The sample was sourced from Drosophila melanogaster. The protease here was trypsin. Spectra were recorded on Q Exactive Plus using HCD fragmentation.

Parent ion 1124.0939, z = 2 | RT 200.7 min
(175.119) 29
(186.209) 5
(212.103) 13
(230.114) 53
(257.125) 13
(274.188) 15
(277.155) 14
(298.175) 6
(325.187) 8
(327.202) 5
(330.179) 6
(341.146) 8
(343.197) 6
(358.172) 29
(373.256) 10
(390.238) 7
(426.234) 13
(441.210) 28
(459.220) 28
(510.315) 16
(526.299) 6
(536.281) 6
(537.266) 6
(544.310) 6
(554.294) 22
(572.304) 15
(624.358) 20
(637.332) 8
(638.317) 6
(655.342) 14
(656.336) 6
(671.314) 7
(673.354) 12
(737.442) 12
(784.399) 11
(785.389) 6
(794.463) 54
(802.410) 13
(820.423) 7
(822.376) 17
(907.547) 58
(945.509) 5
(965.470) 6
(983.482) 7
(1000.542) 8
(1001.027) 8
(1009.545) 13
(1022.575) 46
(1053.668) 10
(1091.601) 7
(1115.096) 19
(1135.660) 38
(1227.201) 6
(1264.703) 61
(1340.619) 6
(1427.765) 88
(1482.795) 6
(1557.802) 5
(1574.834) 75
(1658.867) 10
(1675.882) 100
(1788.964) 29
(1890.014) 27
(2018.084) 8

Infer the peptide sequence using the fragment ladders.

At charge 2+, a precursor m/z of 1124.0939 gives a neutral mass of 2246.173 Da.

Starting from water plus a proton (19.018), the y series reads from the C-terminus:
y1 175.119: +156.101 = R
y2 274.188: +99.069 = V
y3 373.256: +99.068 = V
y4 510.315: +137.059 = H
y5 624.358: +114.043 = N
y6 737.442: +113.084 = L/I
y7 794.463: +57.021 = G
y8 907.547: +113.084 = L/I
y9 1022.575: +115.028 = D
y10 1135.660: +113.085 = L/I
y11 1264.703: +129.043 = E
y12 1427.765: +163.062 = Y
y13 1574.834: +147.069 = F
y14 1675.882: +101.048 = T
y15 1788.964: +113.082 = L/I
y16 1890.014: +101.050 = T
y17 2018.084: +128.070 = Q
What is left from the last y ion to MH+: 229.10 = a gap consistent with Q + T

b ions in order from the N-terminus, measured from a proton (1.007):
b2 230.114: +229.107 = a gap consistent with Q + T
b3 358.172: +128.058 = Q
b4 459.220: +101.048 = T
b5 572.304: +113.084 = L/I
b6 673.354: +101.050 = T
b7 820.423: +147.069 = F
b8 983.482: +163.059 = Y

Sequence with mass gaps: {229.107}QTLTFYELDLGLNHVVR. Each L may be isoleucine.

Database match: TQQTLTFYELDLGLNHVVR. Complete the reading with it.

TQ weighs 229.106, for the gap of 229.107.
Peptide mass: 2246.170 Da (calculated).

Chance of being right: 99%
Peak identities: y1 = 175.119, y2 = 274.188, y3 = 373.256, y4 = 510.315, y5 = 624.358, y6 = 737.442, y7 = 794.463, y8 = 907.547, y9 = 1022.575, y10 = 1135.660, y11 = 1264.703, y12 = 1427.765, y13 = 1574.834, y14 = 1675.882, y15 = 1788.964, y16 = 1890.014, y16 2+ = 945.509, y17 = 2018.084, y17 2+ = 1009.545, b2 = 230.114, b3 = 358.172, b4 = 459.220, b5 = 572.304, b6 = 673.354, b7 = 820.423, b8 = 983.482, y13-NH3 = 1557.802, y14-NH3 = 1658.867, y17-H2O 2+ = 1000.542, y17-NH3 2+ = 1001.027, b2-H2O = 212.103, b3-NH3 = 341.146, b4-H2O = 441.210, b5-H2O = 554.294, b6-H2O = 655.342, b7-H2O = 802.410, b8-H2O = 965.470, a3 = 330.179, a5 = 544.310, prec-H2O 2+ = 1115.096, QQ internal = 257.125, QTL-H2O internal = 325.187, QTL internal = 343.197